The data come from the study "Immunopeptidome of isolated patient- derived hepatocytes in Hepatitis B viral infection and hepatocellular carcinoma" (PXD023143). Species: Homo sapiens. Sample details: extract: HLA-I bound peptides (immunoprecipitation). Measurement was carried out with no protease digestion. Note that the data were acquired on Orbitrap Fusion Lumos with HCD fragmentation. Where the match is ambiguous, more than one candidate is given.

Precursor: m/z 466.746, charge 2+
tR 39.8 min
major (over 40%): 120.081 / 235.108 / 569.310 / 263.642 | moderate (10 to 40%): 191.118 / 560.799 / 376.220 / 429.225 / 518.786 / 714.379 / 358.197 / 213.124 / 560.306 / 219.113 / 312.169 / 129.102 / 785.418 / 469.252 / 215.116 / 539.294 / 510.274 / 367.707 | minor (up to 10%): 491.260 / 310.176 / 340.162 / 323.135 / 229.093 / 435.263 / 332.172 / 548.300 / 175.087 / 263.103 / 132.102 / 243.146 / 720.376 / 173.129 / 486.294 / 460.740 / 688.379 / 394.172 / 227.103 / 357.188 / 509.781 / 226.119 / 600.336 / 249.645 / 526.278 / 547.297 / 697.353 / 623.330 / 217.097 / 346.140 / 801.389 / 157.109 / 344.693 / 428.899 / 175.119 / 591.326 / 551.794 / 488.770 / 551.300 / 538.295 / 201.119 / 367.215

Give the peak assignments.
132.102 -> y_1 +I, 358.197 -> y_3 +PE, 486.294 -> y_4 +K, 600.336 -> y_5 +N, 714.379 -> y_6 +N, 785.418 -> y_7 +A, 219.113 -> b_2 +FA, 801.389 -> b_7, 697.353 -> y_6-NH3, 191.118 -> a_2, 357.188 -> int NNK, 120.081 -> immonium F

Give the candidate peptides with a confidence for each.
FANNKPEI
Match confidence: 99%
Competing matches: none close

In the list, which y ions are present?
y1, y3, y4, y5, y6 and y7.

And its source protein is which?
Dystrophin (DMD, P11532), residues 3269 to 3276.

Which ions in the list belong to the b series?
b2 and b7.